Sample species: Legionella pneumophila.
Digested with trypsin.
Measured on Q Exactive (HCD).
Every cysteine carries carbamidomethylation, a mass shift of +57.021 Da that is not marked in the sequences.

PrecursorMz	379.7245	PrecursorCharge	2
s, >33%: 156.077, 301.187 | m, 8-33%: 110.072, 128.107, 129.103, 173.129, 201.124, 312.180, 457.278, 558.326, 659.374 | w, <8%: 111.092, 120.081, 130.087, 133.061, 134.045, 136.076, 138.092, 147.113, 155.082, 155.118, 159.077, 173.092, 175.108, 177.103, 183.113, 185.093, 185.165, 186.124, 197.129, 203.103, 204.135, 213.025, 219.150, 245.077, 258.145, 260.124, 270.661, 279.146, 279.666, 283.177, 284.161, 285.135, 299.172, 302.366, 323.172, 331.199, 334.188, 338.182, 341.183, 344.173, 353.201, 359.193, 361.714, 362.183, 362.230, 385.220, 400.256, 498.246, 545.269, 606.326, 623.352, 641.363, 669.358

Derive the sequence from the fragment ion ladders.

The 2+ precursor ion, m/z 379.7245, has neutral mass 757.434 Da.

y series, C-terminal end first, starting from the mass of water plus a proton (19.018):
y1 147.113: +128.095 = K
y2 204.135: +57.022 = G
y3 301.187: +97.052 = P
y4 400.256: +99.069 = V
y5 457.278: +57.022 = G
y6 558.326: +101.048 = T
y7 659.374: +101.048 = T
The whole peptide (MH+) lies 99.07 above the last y ion, matching V

For the b series, read from the N-terminus and start from a proton (1.007):
b2 201.124: +200.117 = perhaps L/I + S, or T + V (order unknown)
b4 359.193: +158.069 = perhaps A + S, or G + T (order unknown)

Calculated mass 757.433 Da; matched peptide VTTGVPGK.

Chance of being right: 99%
Identified fragments: 129.10 = y1-H2O, 130.09 = y1-NH3, 147.11 = y1, 155.08 = int. PG, 159.08 = int. TG, 173.13 = a2, 175.11 = int. TT-CO, 183.11 = b2-H2O, 185.09 = int. TT-H2O, 186.12 = y2-H2O, 197.13 = int. VP, 201.12 = b2, 203.10 = int. TT, 204.14 = y2, 258.15 = int. TGV, 260.12 = int. TTG, 270.66 = y6-H2O++, 279.67 = y6++, 283.18 = y3-H2O, 284.16 = b3-H2O, 301.19 = y3, 331.20 = a4, 341.18 = b4-H2O, 359.19 = b4, 400.26 = y4, 457.28 = y5, 558.33 = y6, 641.36 = y7-H2O, 659.37 = y7